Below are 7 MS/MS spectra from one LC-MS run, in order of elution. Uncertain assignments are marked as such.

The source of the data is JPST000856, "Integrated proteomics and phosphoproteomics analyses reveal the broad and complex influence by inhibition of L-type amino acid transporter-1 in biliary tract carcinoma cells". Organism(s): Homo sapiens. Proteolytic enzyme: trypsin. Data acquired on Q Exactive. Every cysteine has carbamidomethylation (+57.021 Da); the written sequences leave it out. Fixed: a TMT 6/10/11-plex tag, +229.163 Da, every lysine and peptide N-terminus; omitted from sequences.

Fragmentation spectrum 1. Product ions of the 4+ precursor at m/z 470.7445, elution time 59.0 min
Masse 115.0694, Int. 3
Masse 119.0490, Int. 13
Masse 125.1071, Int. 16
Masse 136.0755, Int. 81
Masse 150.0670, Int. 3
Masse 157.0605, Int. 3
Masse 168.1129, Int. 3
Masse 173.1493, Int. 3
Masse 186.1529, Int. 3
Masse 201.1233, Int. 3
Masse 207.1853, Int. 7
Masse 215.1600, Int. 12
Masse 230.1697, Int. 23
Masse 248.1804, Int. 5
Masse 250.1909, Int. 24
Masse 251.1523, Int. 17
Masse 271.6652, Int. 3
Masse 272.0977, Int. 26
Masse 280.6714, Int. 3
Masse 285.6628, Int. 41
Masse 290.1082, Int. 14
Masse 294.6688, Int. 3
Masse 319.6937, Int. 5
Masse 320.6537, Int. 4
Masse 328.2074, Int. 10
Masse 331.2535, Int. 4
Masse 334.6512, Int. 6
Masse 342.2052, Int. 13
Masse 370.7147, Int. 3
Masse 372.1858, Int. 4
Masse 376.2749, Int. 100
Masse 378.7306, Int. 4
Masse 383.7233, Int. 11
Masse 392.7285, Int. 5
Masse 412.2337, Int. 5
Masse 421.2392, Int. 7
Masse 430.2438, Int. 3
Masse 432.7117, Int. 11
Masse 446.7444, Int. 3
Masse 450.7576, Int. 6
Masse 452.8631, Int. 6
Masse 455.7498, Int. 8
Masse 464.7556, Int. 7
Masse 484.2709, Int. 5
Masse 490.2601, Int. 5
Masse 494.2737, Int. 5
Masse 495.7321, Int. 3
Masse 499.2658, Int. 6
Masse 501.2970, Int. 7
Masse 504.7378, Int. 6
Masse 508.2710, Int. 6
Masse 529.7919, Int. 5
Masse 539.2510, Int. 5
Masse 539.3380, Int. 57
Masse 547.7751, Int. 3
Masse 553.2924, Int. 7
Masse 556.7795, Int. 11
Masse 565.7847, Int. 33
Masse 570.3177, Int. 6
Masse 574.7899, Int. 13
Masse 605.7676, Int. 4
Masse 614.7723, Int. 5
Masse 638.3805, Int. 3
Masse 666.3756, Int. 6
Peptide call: RDS[+79.9663]LTGSSDLYK, very high
Share of listed intensity explained: 60% | Precursor neutral mass: 1878.949 Da
Assigned peaks:
y1: 376.2749
immonium Y: 136.0755
y2: 539.3380
b3-98^2+: 285.6628
b9-98^2+: 565.7847
intact tag: 230.1697
b2^2+: 251.1523
b4-98^2+: 342.2052
b5-18^2+: 432.7117
b6-98^2+: 421.2392
b7-98^2+: 464.7556
b2: 501.2970
b3^2+: 334.6512
b7-18^2+: 504.7378
b8-98^2+: 508.2710
b3-98: 570.3177
b5-98^2+: 392.7285
b2-17: 484.2709
b9^2+: 614.7723
b9-18^2+: 605.7676

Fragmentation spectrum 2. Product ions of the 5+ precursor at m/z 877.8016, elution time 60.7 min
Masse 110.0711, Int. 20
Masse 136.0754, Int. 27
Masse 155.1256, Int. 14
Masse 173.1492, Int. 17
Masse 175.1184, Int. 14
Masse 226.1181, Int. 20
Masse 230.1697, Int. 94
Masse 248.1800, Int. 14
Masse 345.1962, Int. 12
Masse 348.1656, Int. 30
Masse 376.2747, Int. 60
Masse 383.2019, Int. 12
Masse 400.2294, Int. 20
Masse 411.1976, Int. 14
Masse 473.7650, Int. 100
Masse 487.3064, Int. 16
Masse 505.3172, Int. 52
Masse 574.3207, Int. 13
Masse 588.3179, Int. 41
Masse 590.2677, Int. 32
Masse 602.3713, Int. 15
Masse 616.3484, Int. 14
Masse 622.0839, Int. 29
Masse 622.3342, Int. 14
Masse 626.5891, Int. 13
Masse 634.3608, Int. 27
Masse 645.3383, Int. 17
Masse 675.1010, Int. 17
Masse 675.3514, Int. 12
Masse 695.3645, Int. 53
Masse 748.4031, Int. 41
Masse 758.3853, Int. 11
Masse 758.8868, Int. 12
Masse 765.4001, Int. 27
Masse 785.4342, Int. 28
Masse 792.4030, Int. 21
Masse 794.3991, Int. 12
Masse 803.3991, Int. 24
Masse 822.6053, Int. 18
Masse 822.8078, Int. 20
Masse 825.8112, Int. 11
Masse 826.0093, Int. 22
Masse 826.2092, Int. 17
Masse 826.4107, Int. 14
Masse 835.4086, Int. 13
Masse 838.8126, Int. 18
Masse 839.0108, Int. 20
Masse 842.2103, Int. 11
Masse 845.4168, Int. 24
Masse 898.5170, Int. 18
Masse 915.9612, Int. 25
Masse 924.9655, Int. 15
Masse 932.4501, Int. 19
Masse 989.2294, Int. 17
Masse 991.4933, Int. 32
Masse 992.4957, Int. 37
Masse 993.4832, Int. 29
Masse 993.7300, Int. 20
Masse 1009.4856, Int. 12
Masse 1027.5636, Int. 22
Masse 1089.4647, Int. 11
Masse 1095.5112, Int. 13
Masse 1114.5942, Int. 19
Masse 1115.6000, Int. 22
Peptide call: DKEDTQVDS[+79.9663]EARPM[+15.9949]KDETFGEYS[+79.9663]DNEEK, low; else DKEDTQVDSEARPM[+15.9949]KDET[+79.9663]FGEYS[+79.9663]DNEEK, very low
Too few site-determining ions to place the modification firmly.
Precursor neutral mass: 4383.972 Da
Assigned peaks (best match):
b4^2+: 473.7650
intact tag: 230.1697
y1: 376.2747
b8^2+: 695.3645
y2: 505.3172
b6^2+: 588.3179
y4: 748.4031
immonium Y: 136.0754
y3: 634.3608
y5-18: 845.4168
y6-98: 932.4501
y2-18: 487.3064
y3-18: 616.3484
y7-98: 1095.5112
b1: 345.1962
b10-98^2+: 794.3991

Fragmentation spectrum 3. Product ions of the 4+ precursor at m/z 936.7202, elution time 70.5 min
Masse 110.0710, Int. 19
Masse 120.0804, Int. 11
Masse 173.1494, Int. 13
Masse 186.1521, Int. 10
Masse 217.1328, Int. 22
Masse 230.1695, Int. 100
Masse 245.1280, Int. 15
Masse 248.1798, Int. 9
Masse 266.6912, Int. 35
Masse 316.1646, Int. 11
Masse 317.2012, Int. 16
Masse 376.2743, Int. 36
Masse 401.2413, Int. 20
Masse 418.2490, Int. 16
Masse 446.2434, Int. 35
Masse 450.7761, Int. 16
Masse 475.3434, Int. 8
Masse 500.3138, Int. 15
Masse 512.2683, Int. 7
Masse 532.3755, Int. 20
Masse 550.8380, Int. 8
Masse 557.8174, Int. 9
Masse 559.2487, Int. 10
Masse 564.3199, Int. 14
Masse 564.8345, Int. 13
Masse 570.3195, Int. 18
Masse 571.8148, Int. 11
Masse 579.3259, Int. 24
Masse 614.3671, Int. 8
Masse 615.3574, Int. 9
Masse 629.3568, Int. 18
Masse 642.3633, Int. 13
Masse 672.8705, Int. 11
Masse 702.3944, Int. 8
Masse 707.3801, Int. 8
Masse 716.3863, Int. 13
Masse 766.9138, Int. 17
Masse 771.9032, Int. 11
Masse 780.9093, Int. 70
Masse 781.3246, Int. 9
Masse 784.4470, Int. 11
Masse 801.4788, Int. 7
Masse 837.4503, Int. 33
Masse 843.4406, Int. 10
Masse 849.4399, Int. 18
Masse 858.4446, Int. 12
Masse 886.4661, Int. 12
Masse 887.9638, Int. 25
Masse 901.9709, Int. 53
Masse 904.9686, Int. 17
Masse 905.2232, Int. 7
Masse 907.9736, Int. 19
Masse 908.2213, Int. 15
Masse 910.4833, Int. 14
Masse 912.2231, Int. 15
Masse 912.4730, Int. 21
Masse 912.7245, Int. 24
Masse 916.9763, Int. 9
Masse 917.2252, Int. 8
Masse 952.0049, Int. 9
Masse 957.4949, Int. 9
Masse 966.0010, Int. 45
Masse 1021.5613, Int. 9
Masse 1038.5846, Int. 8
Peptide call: SEPVKEESSELEQPFAQDT[+79.9663]SSVGPDRK, low; else SEPVKEESSELEQPFAQDTS[+79.9663]SVGPDRK, very low; else SEPVKEESSELEQPFAQDTSS[+79.9663]VGPDRK, very low
Too few site-determining ions to place the modification firmly.
Precursor neutral mass: 3742.852 Da
Assigned peaks (best match):
intact tag: 230.1695
b10^2+: 780.9093
b12^2+: 901.9709
b13^2+: 966.0010
y1: 376.2743
b2: 446.2434
y2^2+: 266.6912
b11^2+: 837.4503
y9-98^2+: 579.3259
precursor-98^4+ 2nd isotope: 912.7245
int. PF-28: 217.1328
precursor-98^4+ isotope: 912.4730
y2: 532.3755
y5^2+: 401.2413
b7^2+: 629.3568
y6^2+: 450.7761
a2: 418.2490
b1: 317.2012
b5^2+: 500.3138
precursor-98^4+: 912.2231
int. PF: 245.1280
b6^2+: 564.8345
b4: 642.3633
b9^2+: 716.3863
y14-98^2+: 858.4446
immonium F: 120.0804
b8^2+: 672.8705
b10-18^2+: 771.9032
int. PFA: 316.1646
y5-17: 784.4470
int. PFAQD: 559.2487
b13-17^2+: 957.4949
b9-18^2+: 707.3801
a4: 614.3671
y5: 801.4788

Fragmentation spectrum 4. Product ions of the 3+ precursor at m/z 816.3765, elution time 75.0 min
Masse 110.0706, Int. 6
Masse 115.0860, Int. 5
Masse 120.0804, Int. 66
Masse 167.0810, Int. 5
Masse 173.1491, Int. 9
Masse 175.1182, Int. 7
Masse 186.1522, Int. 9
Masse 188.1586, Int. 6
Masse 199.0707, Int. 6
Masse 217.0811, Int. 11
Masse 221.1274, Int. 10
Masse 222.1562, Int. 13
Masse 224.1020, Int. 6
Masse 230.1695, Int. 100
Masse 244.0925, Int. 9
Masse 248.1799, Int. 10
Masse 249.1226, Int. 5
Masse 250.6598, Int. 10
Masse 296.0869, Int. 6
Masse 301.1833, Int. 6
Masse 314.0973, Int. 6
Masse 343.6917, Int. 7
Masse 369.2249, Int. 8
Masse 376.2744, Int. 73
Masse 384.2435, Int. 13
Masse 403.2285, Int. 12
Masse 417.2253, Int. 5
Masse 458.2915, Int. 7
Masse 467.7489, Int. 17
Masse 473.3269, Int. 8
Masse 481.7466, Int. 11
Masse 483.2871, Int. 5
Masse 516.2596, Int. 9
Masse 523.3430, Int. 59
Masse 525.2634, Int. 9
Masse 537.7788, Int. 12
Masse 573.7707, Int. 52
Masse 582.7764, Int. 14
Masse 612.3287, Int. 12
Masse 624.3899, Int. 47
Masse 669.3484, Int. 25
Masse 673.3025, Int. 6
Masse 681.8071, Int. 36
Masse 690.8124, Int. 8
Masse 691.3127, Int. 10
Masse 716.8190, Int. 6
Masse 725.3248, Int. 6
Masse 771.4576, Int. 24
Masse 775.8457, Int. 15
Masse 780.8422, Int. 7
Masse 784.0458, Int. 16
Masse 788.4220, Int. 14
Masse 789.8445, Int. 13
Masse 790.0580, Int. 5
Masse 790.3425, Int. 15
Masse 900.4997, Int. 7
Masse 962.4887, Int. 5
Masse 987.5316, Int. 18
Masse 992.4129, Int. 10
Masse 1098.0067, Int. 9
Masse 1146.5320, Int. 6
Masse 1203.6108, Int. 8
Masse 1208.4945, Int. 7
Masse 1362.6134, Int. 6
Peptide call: GGREGFES[+79.9663]DTDSEFTFK, high; else GGREGFESDT[+79.9663]DSEFTFK, very low
Too few site-determining ions to place the modification firmly.
Share of listed intensity explained: 67% | Precursor neutral mass: 2446.108 Da
Assigned peaks (best match):
intact tag: 230.1695
y1: 376.2744
immonium F: 120.0804
y2: 523.3430
b9-98^2+: 573.7707
y3: 624.3899
b11-98^2+: 681.8071
b5-17: 669.3484
y4: 771.4576
y6: 987.5316
b13-98^2+ isotope: 790.3425
b13-98^2+: 789.8445
b4-17: 612.3287
b7^2+: 481.7466
int. DT: 217.0811
b3^2+: 250.6598
int. FT-28: 221.1274
b8-98^2+: 516.2596
y8: 1203.6108
y5: 900.4997
b5^2+: 343.6917
b11-98: 1362.6134
int. DT-18: 199.0707
b12-98^2+: 725.3248
b9-98: 1146.5320
b3-17: 483.2871
int. FT: 249.1226
b7: 962.4887
b6^2+: 417.2253

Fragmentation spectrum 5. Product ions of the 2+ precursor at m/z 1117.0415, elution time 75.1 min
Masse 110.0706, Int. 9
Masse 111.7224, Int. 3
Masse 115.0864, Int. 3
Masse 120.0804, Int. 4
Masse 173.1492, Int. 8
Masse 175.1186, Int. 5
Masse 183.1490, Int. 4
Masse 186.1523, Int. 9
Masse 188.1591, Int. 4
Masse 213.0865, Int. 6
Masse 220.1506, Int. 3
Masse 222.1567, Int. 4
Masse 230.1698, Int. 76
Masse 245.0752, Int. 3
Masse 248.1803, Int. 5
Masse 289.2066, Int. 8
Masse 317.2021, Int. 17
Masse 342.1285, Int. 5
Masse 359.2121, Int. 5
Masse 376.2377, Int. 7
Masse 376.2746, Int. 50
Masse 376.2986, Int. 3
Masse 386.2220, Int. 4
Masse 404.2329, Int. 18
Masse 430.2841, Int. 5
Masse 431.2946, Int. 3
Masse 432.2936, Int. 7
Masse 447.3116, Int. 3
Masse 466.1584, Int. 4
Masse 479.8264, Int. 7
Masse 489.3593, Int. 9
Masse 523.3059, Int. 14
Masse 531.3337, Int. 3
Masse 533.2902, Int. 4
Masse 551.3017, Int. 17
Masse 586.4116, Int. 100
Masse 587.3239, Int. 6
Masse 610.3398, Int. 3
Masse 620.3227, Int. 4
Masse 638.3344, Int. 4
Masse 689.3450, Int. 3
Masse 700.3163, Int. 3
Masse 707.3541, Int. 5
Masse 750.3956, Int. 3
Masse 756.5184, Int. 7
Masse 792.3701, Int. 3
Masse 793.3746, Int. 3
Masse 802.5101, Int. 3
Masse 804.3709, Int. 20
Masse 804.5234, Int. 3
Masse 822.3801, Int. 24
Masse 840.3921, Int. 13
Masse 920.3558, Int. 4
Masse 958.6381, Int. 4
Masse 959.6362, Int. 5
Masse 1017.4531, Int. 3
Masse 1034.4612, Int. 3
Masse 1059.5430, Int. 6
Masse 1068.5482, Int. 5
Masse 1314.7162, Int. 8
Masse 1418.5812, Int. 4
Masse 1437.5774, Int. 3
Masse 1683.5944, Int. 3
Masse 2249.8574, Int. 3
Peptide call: SSFSS[+79.9663]DPDESEGIPLK, moderate; else SSFSSDPDES[+79.9663]EGIPLK, very low
Too few site-determining ions to place the modification firmly.
Precursor neutral mass: 2232.068 Da
Assigned peaks (best match):
y3: 586.4116
intact tag: 230.1698
y1: 376.2746
b6-98: 822.3801
b2: 404.2329
b3: 551.3017
b1: 317.2021
a3: 523.3059
y2: 489.3593
a1: 289.2066
a2: 376.2377
y5: 756.5184
int. DP: 213.0865
b5-98: 707.3541
int. PDE: 342.1285
b6: 920.3558
b3-18: 533.2902
immonium F: 120.0804
b4-18: 620.3227
b2-18: 386.2220
b4: 638.3344
int. DE: 245.0752
a4: 610.3398
b8-98: 1034.4612

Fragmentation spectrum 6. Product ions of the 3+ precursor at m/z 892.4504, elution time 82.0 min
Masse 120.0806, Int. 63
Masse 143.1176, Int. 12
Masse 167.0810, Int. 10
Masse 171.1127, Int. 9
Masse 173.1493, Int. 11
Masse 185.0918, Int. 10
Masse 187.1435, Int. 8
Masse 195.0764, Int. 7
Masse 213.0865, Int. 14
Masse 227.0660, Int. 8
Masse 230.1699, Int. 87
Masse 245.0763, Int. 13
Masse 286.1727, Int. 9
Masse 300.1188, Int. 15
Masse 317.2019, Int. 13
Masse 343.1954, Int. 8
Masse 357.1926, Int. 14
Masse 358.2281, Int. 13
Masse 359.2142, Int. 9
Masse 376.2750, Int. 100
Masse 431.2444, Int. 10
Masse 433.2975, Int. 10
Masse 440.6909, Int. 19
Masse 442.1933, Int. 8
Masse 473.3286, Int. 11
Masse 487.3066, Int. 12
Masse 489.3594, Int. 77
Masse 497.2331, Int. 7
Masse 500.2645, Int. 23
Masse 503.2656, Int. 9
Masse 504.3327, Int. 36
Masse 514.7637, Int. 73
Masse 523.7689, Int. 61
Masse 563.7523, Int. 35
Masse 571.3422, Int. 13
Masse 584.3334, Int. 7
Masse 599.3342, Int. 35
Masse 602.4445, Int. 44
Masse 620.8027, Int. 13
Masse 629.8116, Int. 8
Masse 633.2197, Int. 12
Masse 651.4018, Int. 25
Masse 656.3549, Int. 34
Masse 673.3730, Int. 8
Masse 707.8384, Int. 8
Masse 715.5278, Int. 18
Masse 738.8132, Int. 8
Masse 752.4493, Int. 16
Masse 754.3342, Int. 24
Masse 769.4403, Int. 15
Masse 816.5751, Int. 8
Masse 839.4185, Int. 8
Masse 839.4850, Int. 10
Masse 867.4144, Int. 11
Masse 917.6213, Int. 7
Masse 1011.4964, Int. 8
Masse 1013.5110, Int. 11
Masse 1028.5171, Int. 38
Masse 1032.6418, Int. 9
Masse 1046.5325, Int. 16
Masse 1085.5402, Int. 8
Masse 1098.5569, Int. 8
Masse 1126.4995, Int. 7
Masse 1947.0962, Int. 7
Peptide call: ERS[+79.9663]ESLDPDSSMDTTLILK, high
Share of listed intensity explained: 48% | Precursor neutral mass: 2674.329 Da
Assigned peaks:
y1: 376.2750
intact tag: 230.1699
y2: 489.3594
b7-98^2+: 514.7637
y3: 602.4445
b7-98: 1028.5171
b7^2+: 563.7523
b5-18^2+: 440.6909
y4: 715.5278
int. PDS: 300.1188
b4-98^2+: 357.1926
b9-98^2+: 620.8027
int. PDSSMD: 633.2197
b1: 359.2142
y7: 1032.6418
b11-98^2+: 707.8384
y5: 816.5751
b7: 1126.4995
b6-18^2+: 497.2331
b3-98: 584.3334
y6: 917.6213

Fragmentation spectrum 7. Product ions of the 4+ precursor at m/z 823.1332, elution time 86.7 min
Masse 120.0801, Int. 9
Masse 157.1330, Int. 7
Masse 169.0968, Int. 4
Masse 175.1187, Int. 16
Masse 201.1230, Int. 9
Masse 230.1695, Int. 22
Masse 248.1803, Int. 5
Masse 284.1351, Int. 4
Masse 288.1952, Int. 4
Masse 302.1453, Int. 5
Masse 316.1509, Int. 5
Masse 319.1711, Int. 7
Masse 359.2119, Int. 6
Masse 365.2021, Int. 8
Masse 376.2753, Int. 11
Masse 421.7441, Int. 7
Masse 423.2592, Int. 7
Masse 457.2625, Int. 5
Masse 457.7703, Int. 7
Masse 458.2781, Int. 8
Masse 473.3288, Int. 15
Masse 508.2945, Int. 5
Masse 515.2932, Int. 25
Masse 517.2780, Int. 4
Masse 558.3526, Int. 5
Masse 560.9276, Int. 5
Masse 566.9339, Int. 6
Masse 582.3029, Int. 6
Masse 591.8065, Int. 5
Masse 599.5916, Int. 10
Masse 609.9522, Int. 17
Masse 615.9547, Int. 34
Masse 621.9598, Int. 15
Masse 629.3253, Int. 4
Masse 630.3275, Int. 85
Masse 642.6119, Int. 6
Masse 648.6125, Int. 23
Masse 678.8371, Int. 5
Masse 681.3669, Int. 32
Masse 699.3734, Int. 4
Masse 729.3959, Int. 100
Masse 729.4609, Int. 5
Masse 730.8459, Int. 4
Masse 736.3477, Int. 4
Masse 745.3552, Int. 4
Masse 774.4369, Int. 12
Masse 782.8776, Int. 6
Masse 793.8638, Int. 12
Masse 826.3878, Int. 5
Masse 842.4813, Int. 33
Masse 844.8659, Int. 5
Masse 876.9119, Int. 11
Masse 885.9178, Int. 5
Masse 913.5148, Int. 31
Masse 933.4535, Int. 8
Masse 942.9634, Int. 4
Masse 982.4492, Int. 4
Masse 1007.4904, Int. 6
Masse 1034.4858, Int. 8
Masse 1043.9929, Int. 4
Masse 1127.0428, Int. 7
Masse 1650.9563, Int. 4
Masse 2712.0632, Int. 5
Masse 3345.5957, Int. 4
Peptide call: EVGDVIALS[+79.9663]DITS[+79.9663]SGAADRSQEPSPVGSR, very low; else EVGDVIALS[+79.9663]DIT[+79.9663]SSGAADRSQEPSPVGSR, very low; else EVGDVIALS[+79.9663]DITSSGAADRSQEPS[+79.9663]PVGSR, very low; else EVGDVIALS[+79.9663]DITSS[+79.9663]GAADRSQEPSPVGSR, very low
Too few site-determining ions to place the modification firmly.
Precursor neutral mass: 3288.504 Da
Assigned peaks (best match):
b5: 729.3959
b4: 630.3275
b6: 842.4813
y7-18: 681.3669
b7: 913.5148
intact tag: 230.1695
y1: 175.1187
b2: 458.2781
y3: 319.1711
b1: 359.2119
y3-17: 302.1453
y18-98^2+: 885.9178
y7: 699.3734
y19-18^2+: 982.4492